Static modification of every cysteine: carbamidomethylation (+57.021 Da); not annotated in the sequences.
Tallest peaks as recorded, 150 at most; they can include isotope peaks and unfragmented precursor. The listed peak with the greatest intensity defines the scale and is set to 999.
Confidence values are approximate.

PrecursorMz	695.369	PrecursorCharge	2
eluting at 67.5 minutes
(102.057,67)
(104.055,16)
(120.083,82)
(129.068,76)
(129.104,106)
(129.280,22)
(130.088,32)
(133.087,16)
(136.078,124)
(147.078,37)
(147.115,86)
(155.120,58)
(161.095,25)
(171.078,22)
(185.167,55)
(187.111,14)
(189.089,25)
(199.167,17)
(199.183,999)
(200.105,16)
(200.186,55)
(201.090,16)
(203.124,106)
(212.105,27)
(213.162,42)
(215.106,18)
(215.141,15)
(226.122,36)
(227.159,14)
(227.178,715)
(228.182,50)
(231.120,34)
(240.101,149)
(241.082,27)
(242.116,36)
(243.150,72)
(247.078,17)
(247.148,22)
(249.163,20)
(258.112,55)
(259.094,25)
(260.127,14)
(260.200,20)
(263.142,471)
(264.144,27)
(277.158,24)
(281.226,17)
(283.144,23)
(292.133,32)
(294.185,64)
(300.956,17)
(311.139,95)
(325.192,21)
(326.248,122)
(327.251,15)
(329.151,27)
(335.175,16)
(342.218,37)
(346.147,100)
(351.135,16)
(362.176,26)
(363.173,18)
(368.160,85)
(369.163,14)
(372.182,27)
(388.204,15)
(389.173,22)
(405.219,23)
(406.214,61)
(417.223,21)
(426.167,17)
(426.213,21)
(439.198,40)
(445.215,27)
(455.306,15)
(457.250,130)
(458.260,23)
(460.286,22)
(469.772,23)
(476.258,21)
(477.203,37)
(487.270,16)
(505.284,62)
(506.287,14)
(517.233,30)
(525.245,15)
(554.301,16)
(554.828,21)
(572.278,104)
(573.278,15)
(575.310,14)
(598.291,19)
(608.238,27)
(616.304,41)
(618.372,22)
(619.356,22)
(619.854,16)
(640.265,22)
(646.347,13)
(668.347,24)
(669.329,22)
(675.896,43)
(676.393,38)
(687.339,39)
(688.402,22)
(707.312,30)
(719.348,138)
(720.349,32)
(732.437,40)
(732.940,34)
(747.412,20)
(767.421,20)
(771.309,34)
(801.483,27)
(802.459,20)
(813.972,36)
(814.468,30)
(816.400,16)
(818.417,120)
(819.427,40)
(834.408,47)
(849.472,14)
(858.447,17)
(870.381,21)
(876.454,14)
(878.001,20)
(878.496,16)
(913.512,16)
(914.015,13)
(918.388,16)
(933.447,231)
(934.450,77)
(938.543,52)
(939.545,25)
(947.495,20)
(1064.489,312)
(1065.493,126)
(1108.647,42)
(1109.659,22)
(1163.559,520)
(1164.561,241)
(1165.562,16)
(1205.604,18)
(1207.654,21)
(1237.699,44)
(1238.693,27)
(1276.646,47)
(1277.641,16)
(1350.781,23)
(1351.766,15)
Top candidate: IIVMDVFDYFK - 99%
Chemical formula: C68H100N12O17S; Share of listed intensity explained: 59%; Backbone bonds with an ion: 10 of 10
Fragment ions: 104.06 -> immonium M; 120.08 -> immonium F; 129.10 -> y1-H2O; 130.09 -> y1-NH3; 136.08 -> immonium Y; 147.12 -> y1; 185.17 -> internal IV-CO; 187.11 -> internal DV-CO; 199.18 -> a2; 200.19 -> a2 13C; 203.12 -> internal VM-CO; 213.16 -> internal IV; 215.11 -> internal DV; 227.18 -> b2; 228.18 -> b2 13C; 231.12 -> internal VM; 247.08 -> internal MD; 247.15 -> internal VF; 277.16 -> y2-NH3; 294.19 -> y2; 326.25 -> b3; 327.25 -> b3 13C; 346.15 -> internal VMD; 362.18 -> internal DVF; 445.22 -> internal VMDV; 457.25 -> y3; 477.20 -> internal DVFD; 572.28 -> y4; 573.28 -> y4 13C; 719.35 -> y5; 720.35 -> y5 13C; 818.42 -> y6; 819.43 -> y6 13C; 933.45 -> y7; 934.45 -> y7 13C; 1064.49 -> y8; 1065.49 -> y8 13C; 1163.56 -> y9; 1164.56 -> y9 13C; 1165.56 -> y9 13C2; 1276.65 -> y10; 1277.64 -> y10 13C
Looks chimeric with: EQAGAYLIEGIHLIDEAIK [z=3] - 258.11 -> b2; 260.20 -> y2; 329.15 -> b3; 575.31 -> y5; 801.48 -> y7; 938.54 -> y8; 1108.65 -> y10; 1237.70 -> y11; 1350.78 -> y12

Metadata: Recorded for this sample: material: bacterial cells; medium: meat simulation medium; time: exponential growth phase. The peptides result from digestion with trypsin. For these measurements the instrument was Q Exactive HF-X and fragmentation was done by HCD.